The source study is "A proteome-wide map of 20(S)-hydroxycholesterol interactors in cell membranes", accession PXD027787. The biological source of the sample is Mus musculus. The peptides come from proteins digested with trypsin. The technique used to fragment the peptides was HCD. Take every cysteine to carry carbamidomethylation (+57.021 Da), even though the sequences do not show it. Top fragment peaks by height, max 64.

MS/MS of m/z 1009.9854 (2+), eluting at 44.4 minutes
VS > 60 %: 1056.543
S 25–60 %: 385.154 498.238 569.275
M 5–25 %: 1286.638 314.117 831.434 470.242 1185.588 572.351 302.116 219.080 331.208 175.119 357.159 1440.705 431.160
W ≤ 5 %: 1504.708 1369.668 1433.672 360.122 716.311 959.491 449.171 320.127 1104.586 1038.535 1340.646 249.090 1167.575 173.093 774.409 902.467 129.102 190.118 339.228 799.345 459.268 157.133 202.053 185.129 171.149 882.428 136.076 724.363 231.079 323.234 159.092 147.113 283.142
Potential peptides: {"CIGAIAM[Oxidation]TEPGAGSDLQGVR": "99%"}
Formula: C82H139N25O30S2 | Theoretical neutral mass: 2017.9561 Da | Precursor mass error: +0.1 ppm | Share of listed intensity explained: 58% | Bond coverage: 13 of 19 | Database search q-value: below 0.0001 | From protein: Long-chain specific acyl-CoA dehydrogenase, mitochondrial (Acadl, P51174) | Residues: 166-185 | Order taken from the database: C1-I5, S14-D15, G18-V19
Peak assignments: y1 at 175.119; y3 at 331.208; y4 at 459.268; y5 at 572.351; y7 at 774.409; y8 at 831.434; y9 at 902.467; y10 at 959.491; y11 at 1056.543; y12 at 1185.588; y13 at 1286.638; y14 at 1433.672; y15 at 1504.708; y11-H2O at 1038.535; y12-H2O at 1167.575; y14-CH4SO at 1369.668; y15-CH4SO at 1440.705; int AI-CO at 157.133; int AI at 185.129; int AM[Oxidation] at 219.080; int M[Oxidation]T-H2O at 231.079; int M[Oxidation]T at 249.090; int PGAG at 283.142; int AM[Oxidation]T-H2O at 302.116; int AM[Oxidation]T at 320.127; int AM[Oxidation]TE at 449.171